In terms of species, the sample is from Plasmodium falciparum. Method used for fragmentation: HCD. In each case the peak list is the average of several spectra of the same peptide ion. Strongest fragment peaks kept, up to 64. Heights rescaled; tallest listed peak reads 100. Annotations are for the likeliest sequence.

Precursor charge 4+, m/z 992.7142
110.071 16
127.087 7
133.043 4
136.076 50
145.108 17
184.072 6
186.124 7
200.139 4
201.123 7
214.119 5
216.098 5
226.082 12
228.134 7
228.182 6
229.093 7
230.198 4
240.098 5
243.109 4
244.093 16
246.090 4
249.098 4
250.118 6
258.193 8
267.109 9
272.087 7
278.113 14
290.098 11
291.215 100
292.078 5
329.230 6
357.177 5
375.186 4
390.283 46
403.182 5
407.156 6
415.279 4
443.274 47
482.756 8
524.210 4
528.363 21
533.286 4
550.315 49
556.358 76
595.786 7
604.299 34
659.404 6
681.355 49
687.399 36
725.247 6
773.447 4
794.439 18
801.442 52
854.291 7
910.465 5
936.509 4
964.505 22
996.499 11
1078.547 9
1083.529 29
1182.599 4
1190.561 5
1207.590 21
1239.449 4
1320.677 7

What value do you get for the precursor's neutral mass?
Applying (m/z − 1.00728) × 4 yields 3966.828 Da.

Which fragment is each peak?
| m/z | ion |
|---|---|
| 291.215 | y1 |
| 390.283 | y2 |
| 550.315 | y3 |
| 681.355 | y4 |
| 794.439 | y5 |
| 996.499 | y7 |
| 1083.529 | y8 |
| 1182.599 | y9 |
| 258.193 | b1 |
| 329.230 | b2 |
| 443.274 | b3 |
| 556.358 | b4 |
| 687.399 | b5 |
| 801.442 | b6 |
| 964.505 | b7 |
| 1078.547 | b8 |
| 1207.590 | b9 |
| 1320.677 | b10 |
| 533.286 | y3-NH3 |
| 1190.561 | b9-NH3 |
| 230.198 | a1 |
| 415.279 | a3 |
| 528.363 | a4 |
| 659.404 | a5 |
| 773.447 | a6 |
| 936.509 | a7 |
| 186.124 | int. NV-CO |
| 200.139 | int. NL-CO |
| 214.119 | int. NV |
| 216.098 | int. NE-CO |
| 226.082 | int. NE-H2O |
| 228.134 | int. NL |
| 229.093 | int. NN |
| 243.109 | int. QN |
| 244.093 | int. NE |
| 246.090 | int. MN |
| 249.098 | int. EH-H2O |
| 250.118 | int. NY-CO |
| 267.109 | int. EH |
| 272.087 | int. SSD-H2O |
| 278.113 | int. NY |
| 290.098 | int. SSD |
| 292.078 | int. MC[Carbamidomethyl] |
| 357.177 | int. NEL |
| 403.182 | int. SSDI |
| 407.156 | int. YNE |
| 524.210 | int. EHEQ |
| 110.071 | H immonium |
| 133.043 | C(cam) immonium |
| 136.076 | Y immonium |
| 145.108 | intact tag |

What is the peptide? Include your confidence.
1. [iTRAQ4plex]-LANLMNYNELINNDDEHEQEQNVSSDIMC[Carbamidomethyl]VK[iTRAQ4plex] - confident, 99%

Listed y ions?
y1, y2, y3, y4, y5, y7, y8 and y9.